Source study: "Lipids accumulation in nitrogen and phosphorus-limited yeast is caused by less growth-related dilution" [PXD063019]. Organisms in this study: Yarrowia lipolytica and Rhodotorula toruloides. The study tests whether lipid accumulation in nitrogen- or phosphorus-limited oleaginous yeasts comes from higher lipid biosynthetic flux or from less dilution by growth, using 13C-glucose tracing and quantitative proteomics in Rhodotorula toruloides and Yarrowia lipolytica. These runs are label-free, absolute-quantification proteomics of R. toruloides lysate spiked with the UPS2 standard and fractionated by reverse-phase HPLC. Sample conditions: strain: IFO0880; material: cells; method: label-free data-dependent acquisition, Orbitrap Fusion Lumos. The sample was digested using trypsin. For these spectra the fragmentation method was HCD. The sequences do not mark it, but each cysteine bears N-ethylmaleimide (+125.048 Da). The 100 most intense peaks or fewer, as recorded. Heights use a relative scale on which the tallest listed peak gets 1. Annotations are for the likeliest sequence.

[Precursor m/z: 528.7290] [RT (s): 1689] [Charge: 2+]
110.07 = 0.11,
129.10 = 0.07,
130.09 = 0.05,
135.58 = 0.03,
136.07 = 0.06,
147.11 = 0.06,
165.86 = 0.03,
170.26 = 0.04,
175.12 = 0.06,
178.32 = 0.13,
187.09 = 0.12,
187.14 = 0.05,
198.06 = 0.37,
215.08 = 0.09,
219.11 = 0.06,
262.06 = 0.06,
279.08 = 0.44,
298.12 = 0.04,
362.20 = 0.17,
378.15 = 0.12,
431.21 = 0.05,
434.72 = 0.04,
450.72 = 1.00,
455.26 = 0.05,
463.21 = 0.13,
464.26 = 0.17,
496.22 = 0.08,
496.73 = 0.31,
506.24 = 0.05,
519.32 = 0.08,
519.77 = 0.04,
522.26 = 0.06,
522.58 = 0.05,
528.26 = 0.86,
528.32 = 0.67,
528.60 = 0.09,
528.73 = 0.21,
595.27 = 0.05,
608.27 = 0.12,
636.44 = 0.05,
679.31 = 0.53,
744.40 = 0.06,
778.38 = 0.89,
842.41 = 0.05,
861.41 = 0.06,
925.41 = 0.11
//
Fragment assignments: 147.11 is y1, 362.20 is y4, 608.27 is y6, 679.31 is y7, 778.38 is y8, 925.41 is y9, 463.21 is y9²⁺, 279.08 is b2, 378.15 is b3, 129.10 is y1-H2O, 130.09 is y1-NH3, 861.41 is y9-CH4SO, 431.21 is y9-CH4SO²⁺, 215.08 is b2-CH4SO, 496.73 is p-CH4SO²⁺
Call: MM[Oxidation]VAMDSGAK (prob. 0.98)
PTMs: oxidation on M2
Calculated mass: 1055.4450 Da
Precursor mass error: -1.4 ppm
Cleavages seen: 6 of 9
Order taken from the database: M5-D6, S7-A9